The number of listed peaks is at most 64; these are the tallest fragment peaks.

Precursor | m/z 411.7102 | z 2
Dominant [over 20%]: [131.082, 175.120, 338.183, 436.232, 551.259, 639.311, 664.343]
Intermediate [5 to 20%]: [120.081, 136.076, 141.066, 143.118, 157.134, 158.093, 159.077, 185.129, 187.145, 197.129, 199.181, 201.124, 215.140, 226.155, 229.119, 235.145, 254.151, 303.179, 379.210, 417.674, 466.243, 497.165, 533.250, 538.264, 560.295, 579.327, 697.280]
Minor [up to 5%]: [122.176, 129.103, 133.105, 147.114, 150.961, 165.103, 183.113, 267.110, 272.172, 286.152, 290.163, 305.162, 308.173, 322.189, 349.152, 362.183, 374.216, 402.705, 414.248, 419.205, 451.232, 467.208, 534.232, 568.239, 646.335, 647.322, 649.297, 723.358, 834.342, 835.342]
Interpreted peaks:
175.120  y1
322.189  y2
379.210  y3
436.232  y4
551.259  y5
664.343  y6
159.077  b2
158.093  y1-NH3
305.162  y2-NH3
362.183  y3-NH3
419.205  y4-NH3
533.250  y5-H2O
534.232  y5-NH3
646.335  y6-H2O
647.322  y6-NH3
141.066  b2-H2O
254.151  b3-H2O
131.082  a2
402.705  precursor-H2O^2+
187.145  internal TL-CO
197.129  internal TL-H2O
201.124  internal LD-CO
215.140  internal TL
229.119  internal LD
120.081  immonium F
What it could be:
1. GTLDGGFR [0.99]
Elemental formula: C35H55N11O12 | Monoisotopic mass: 821.4032 Da | Error: +3.3 ppm | Bond coverage: 6 of 7 | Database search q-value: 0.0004 | Protein match: Chondroitin sulfate proteoglycan 4 (CSPG4, Q6UVK1) | Residues: 1550-1557 | Taxon: Homo sapiens | Observed mass: 821.406 Da | Residues whose order the peaks leave open: G1-T2

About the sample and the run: organism=Homo sapiens. Conditions of this sample: strain: A375 melanoma cell line; material: cells; extract: streptavidin enrichment of biotinylated proteins. Proteins were subjected to digestion with trypsin. Acquisition: HCD on Q Exactive.